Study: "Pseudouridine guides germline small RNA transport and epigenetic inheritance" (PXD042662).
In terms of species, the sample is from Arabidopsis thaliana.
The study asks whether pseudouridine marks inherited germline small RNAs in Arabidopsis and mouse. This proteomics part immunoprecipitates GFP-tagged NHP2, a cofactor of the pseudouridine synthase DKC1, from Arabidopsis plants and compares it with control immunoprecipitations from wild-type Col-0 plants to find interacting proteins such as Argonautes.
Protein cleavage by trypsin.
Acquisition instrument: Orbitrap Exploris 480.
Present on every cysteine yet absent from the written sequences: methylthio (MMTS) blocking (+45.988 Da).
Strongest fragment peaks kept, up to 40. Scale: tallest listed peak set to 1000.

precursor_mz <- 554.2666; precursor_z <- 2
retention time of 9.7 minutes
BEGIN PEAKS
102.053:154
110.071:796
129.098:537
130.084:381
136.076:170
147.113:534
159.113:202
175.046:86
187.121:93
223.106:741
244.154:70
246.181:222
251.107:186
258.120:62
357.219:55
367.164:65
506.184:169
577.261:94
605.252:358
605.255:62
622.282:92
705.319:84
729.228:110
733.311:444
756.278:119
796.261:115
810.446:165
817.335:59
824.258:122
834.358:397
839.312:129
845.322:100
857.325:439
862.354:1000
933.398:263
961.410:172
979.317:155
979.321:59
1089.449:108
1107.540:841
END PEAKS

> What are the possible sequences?
REACVQEVK
Match confidence: very high
Lower-ranked matches: none in contention

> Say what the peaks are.
862.354 -> b7 | 147.113 -> y1 | 733.311 -> b6 | 834.358 -> a7 | 130.084 -> y1-NH3 | 605.252 -> b5 | 246.181 -> y2 | 506.184 -> b4 | 845.322 -> b7-NH3 | 577.261 -> a5 | 705.319 -> a6

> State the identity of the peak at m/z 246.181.
Ion y2 is the peak at m/z 246.181: the last 2 residues (VK), charge 1+.

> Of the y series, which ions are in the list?
y1 and y2.

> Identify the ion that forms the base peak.
That peak, m/z 862.354, is b7: the first 7 residues (REACVQE), charge 1+.